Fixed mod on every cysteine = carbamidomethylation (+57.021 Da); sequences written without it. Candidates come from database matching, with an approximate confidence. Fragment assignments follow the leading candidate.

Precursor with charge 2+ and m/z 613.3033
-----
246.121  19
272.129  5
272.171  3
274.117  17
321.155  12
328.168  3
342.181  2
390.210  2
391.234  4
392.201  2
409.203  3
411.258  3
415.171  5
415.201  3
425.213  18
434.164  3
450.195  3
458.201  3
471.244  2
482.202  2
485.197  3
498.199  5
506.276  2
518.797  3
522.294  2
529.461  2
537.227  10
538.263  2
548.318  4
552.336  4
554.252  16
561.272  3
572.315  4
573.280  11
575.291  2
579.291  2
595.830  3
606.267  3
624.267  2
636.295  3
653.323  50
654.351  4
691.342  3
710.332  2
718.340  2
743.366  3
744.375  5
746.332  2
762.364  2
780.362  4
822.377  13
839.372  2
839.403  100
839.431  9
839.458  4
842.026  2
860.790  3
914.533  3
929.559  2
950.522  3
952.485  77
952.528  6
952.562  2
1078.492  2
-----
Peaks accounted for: y_6 at 839.40; y_7 at 952.49; y_5 at 653.32; a_2 at 246.12; y_3 at 425.21; b_2 at 274.12; y_4 at 554.25; y_6-NH3 at 822.38; y_2-NH3 at 321.16; b_4 at 573.28; y_4-NH3 at 537.23; y_8-NH3++ at 561.27; y_5-NH3 at 636.30
Candidate sequences:
1. SWIWVESYR	99%
Chemical formula: C59H80N14O15 | Monoisotopic mass: 1224.5928 Da | Mass error: -0.6 ppm | Explained intensity: 68% | Bond coverage: 5 of 8 | Measured neutral mass: 1224.592 Da | Stretches of unproven order: S1-W2, S7-R9

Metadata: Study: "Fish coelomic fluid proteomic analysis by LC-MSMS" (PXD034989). The peptides result from digestion with trypsin. The mass spectrometer used for acquisition was timsTOF Pro.